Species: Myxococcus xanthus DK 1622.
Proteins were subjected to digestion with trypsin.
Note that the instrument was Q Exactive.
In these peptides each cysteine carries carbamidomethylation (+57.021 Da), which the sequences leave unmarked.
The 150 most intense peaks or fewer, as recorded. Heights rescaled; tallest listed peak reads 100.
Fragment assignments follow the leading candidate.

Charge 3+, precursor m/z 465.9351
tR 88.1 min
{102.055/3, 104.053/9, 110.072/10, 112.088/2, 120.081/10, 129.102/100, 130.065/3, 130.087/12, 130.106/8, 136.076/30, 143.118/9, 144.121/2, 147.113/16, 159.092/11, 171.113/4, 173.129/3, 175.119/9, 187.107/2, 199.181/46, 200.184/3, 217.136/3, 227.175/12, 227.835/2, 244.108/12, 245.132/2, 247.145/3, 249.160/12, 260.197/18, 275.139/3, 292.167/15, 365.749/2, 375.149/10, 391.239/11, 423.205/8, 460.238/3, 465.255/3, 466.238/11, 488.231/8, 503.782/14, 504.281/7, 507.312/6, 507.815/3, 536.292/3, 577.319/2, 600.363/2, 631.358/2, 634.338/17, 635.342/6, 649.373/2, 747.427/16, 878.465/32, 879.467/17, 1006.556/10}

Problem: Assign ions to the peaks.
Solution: 147.113 -> y1, 260.197 -> y2, 391.239 -> y3, 577.319 -> y4, 634.338 -> y5, 747.427 -> y6, 878.465 -> y7, 1006.556 -> y8, 503.782 -> y8++, 227.175 -> b2, 649.373 -> b5, 129.102 -> y1-H2O, 130.087 -> y1-NH3, 631.358 -> b5-H2O, 199.181 -> a2, 143.118 -> internal IG-CO, 171.113 -> internal IG, 217.136 -> internal MI-CO, 244.108 -> internal GW, 245.132 -> internal MI, 292.167 -> internal YK, 375.149 -> internal GWM, 423.205 -> internal YKM, 488.231 -> internal MIGW, 536.292 -> internal LYKM, 104.053 -> imm(M), 136.076 -> imm(Y), 159.092 -> imm(W), 130.106 -> y1-H2O M+1, 144.121 -> internal IG-CO M+1, 200.184 -> a2 M+1, 504.281 -> y8++ M+1, 635.342 -> y5 M+1, 879.467 -> y7 M+1

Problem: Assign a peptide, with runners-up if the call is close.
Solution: LLYKMIGWMLK, probability 99%

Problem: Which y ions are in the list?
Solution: y1, y2, y3, y4, y5, y6, y7 and y8.

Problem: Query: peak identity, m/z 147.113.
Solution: The peak at m/z 147.113 is assigned to y1, which represents the last residue (K), charge 1+.